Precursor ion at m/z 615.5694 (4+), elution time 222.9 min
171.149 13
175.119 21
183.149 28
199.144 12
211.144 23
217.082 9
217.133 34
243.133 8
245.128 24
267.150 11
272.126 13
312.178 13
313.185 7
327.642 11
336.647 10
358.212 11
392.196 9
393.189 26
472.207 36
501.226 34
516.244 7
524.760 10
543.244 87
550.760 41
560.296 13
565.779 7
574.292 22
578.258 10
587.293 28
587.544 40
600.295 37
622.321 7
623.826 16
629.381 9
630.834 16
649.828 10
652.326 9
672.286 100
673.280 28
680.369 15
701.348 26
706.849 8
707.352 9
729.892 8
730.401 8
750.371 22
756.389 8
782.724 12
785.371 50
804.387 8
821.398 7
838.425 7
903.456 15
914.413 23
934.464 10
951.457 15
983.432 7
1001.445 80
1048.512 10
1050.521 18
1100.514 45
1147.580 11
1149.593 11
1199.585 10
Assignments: VV-CO internal at 171.149, y1 at 175.119, a2 at 183.149, VV internal at 199.144, b2 at 211.144, SE internal at 217.082, PF-CO internal at 217.133, EL internal at 243.133, PF internal at 245.128, y4^2 at 272.126, y2 at 312.178, NVV internal at 313.185, y5-H2O^2 at 327.642, y5^2 at 336.647, b3 at 358.212, PFF internal at 392.196, y6^2 at 393.189, y3 at 472.207, y8^2 at 501.226, y4 at 543.244, y9^2 at 550.760, PFFGE internal at 578.258, y20^4 at 587.293, y20^4 iso1 at 587.544, y10^2 at 600.295, b11-NH3^2 at 622.321, b11^2 at 630.834, y11^2 at 649.828, y17^3 at 652.326, y5 at 672.286, b12^2 at 680.369, y18^3 at 701.348, y12^2 at 706.849, y12^2 iso1 at 707.352, y19^3 at 750.371, y20^3 at 782.724, y6 at 785.371, y7 at 914.413, b8 at 934.464, y8-H2O at 983.432, y8 at 1001.445, y9 at 1100.514, y10 at 1199.585
Ranking:
1) LPFFGEKDLNVVVSELEAC(+57.02)HR (0.90)
Mods: carbamidomethylation on C19; Molecular formula: C110H171N29O33S; Calculated mass: 2458.2315 Da; Precursor mass error: +6.9 ppm; Bonds covered: 17 of 20; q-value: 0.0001; Order not fixed by the main ion series: G5-D8

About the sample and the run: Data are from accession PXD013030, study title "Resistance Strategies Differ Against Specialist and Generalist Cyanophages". Experimental condition: organism: Synechococcus; treatment: cyanophage infection. Enzyme used for proteolysis: trypsin. Instrument: Q Exactive, HCD.